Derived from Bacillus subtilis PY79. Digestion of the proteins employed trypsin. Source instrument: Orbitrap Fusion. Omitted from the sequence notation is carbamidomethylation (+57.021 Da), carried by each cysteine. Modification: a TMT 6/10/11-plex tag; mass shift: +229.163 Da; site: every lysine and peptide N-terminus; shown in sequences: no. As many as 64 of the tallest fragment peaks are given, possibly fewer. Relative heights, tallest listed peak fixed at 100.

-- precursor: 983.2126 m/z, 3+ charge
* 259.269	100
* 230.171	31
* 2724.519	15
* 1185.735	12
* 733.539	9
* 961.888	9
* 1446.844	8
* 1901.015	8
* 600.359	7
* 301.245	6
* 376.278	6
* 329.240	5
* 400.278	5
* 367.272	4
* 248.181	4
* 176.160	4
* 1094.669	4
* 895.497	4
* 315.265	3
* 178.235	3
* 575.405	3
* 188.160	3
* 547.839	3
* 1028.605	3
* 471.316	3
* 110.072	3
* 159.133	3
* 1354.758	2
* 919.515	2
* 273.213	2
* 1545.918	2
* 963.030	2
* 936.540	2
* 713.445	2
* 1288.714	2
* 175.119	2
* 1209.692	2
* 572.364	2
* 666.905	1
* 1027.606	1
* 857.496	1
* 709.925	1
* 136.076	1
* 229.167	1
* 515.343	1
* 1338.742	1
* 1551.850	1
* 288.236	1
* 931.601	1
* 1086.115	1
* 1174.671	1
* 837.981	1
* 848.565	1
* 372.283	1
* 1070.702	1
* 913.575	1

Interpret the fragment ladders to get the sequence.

The precursor, m/z 983.2126 with charge state 3+, has neutral mass 2946.616 Da.

Beginning at water plus a proton (19.018), read the y ions from the C-terminus:
y1 376.278: +357.260 = K(+229.16)
y2 733.539: +357.261 = K(+229.16)
y3 848.565: +115.026 = D
Last y ion to MH+: 2099.06 = an unread stretch

b-ion ladder, read starting at the N-terminus, from a single proton (1.007):
b1 329.240: +328.233 = V with the terminal +229.16
b2 400.278: +71.038 = A
b3 471.316: +71.038 = A
b4 600.359: +129.043 = E
b5 713.445: +113.086 = L/I
b6 1070.702: +357.257 = K(+229.16)
b7 1185.735: +115.033 = D
b9 1446.844: +261.109 = a gap, perhaps F + N
b10 1545.918: +99.074 = V

From b 1545.918, y 848.565 and the neutral mass: 554.15 = an unread stretch

The steps fix VAAELKD(261.109 Da)V(554.15 Da)DKK, where a mass stands for residues that they leave open. I and L are not distinguished.

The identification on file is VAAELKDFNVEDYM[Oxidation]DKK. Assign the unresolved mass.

FN weighs 261.111, for the gap of 261.109.
EDYM[Oxidation] weighs 554.168, for the gap of 554.15.
Calculated mass 2946.618 Da; observed 2946.616 Da.

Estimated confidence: 99%
Marked peaks:
mz,ion
136.076,Imm-Y
230.171,cleaved tag
301.245,a1
329.240,b1
367.272,y2²⁺
372.283,a2
376.278,y1
400.278,b2
471.316,b3
572.364,a4
600.359,b4
666.905,b8²⁺
713.445,b5
733.539,y2
837.981,b11²⁺
848.565,y3
895.497,b12²⁺
931.601,y4-CH4SO
961.888,precursor-CH4SO³⁺
1070.702,b6
1094.669,y5-CH4SO
1185.735,b7
1209.692,y6-CH4SO
1338.742,y7-CH4SO
1446.844,b9
1545.918,b10
1551.850,y9-CH4SO